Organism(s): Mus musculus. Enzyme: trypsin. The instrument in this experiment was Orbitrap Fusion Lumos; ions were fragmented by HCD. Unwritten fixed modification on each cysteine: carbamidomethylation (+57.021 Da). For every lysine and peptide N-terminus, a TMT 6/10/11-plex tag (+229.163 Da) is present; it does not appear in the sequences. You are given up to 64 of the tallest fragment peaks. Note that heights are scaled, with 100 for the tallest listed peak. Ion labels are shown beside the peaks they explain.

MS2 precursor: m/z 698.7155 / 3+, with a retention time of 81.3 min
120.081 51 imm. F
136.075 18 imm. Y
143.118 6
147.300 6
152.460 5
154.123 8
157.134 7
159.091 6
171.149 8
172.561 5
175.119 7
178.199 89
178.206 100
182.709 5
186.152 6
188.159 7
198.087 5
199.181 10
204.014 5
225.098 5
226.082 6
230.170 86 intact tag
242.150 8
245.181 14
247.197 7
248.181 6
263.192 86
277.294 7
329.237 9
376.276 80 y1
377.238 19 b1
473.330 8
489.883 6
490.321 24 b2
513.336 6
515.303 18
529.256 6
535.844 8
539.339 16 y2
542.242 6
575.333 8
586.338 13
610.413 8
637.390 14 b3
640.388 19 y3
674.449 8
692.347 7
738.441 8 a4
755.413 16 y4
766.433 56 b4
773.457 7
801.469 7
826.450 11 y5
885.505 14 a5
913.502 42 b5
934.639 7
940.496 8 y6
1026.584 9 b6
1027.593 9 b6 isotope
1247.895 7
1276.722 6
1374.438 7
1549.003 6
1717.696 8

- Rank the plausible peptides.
  FIFEFIQNADTYK [0.99]

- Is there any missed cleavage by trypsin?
  There are none.

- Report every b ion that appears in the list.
  b1, b2, b3, b4, b5 and b6.